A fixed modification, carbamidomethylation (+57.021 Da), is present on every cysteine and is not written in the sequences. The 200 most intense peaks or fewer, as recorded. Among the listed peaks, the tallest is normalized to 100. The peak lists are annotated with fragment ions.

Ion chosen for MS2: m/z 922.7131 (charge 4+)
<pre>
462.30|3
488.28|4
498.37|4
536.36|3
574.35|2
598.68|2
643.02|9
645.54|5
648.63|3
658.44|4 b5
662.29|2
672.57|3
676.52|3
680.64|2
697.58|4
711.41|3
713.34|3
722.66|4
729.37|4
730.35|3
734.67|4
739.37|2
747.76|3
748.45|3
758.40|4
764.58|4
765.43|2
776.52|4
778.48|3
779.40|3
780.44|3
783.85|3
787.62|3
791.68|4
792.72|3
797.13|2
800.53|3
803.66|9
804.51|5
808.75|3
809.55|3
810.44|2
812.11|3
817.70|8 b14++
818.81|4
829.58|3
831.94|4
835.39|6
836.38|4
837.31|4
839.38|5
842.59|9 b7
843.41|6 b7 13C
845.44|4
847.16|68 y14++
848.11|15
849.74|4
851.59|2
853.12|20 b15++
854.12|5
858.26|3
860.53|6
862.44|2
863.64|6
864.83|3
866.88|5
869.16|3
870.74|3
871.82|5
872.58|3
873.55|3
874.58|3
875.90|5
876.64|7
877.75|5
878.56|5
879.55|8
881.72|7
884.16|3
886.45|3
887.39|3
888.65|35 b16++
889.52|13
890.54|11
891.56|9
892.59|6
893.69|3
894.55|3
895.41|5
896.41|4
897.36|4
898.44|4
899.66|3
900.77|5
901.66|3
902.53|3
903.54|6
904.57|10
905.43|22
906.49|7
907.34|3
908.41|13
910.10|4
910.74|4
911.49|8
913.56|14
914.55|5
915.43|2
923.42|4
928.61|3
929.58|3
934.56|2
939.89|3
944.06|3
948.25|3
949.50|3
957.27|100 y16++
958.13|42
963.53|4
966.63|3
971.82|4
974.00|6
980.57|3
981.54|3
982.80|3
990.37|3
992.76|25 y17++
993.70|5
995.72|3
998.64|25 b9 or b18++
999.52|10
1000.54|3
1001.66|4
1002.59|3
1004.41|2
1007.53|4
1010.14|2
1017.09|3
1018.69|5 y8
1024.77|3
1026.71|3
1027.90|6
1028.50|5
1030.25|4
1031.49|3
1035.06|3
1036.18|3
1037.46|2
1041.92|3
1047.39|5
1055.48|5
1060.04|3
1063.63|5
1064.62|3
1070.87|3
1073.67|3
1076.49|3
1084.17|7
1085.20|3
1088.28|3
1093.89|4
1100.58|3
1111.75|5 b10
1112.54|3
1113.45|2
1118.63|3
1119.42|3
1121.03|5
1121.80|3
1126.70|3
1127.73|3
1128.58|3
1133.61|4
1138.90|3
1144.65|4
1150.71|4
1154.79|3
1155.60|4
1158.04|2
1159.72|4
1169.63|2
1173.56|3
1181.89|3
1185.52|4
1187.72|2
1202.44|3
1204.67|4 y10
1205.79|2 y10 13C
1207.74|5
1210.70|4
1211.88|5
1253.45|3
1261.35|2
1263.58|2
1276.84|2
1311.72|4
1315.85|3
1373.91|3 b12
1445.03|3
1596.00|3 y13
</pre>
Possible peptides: {"AVDWWALGVLVYEMAAGYPPFFADQPIQIYEK": "probable"}
PTMs: none; Molecular formula: C179H251N37O46S; Calculated monoisotopic mass: 3686.8160 Da; Explained intensity: 29%; Backbone bonds with an ion: 11 of 31; Order not fixed by the main ion series: A1-W5, A6-L7, G8-L10, V11-Y12, E13-M14, G17-Y18, P20-F22, A23-D24, Q25-K32

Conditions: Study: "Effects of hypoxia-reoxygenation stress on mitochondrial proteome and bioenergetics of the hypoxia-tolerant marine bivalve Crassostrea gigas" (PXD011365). The origin of the sample is Magallana gigas. Conditions of this sample: material: gill mitochondria; extract: phosphoprotein-enriched mitochondrial proteins. Proteins were proteolysed with trypsin. Fragment masses are of low resolution, good to about 0.5 m/z.